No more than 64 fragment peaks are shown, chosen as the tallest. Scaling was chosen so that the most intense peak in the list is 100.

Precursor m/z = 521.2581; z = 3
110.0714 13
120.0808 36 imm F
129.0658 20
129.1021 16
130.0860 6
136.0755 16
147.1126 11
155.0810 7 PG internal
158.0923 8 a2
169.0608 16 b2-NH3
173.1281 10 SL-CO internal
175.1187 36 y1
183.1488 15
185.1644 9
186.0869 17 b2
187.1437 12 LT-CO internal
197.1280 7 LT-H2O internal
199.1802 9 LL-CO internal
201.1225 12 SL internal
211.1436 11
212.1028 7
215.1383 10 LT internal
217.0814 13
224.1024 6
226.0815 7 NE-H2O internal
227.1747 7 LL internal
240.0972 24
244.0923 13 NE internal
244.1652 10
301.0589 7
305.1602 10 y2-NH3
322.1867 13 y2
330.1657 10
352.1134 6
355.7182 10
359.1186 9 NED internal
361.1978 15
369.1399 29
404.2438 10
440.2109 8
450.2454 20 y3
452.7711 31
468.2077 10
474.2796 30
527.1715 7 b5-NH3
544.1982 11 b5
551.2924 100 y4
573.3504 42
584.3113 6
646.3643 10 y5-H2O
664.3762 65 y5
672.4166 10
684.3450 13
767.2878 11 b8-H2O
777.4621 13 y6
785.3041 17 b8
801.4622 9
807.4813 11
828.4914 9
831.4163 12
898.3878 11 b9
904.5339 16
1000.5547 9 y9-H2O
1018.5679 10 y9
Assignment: GQNEDPGSLLTQFR
Conf.: 99%
Modifications: none
Elemental formula: C66H104N20O24
Calculated monoisotopic mass: 1560.7532 Da
Intensity explained: 53%
Backbone bonds with an ion: 8 of 13
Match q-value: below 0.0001
Source protein: Amino acid transporter heavy chain SLC3A2 (Slc3a2, P10852)
Species: Mus musculus
Residues whose order the peaks leave open: G1-Q2, N3-D5, P6-S8

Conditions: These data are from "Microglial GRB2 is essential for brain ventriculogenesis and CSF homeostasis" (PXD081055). Species sampled: Mus musculus. Conditions of this sample: material: whole brain; genotype: wild type (Grb2 fl/fl control). Peptides were generated by digestion with trypsin. Run on Q Exactive Plus, fragmented with HCD.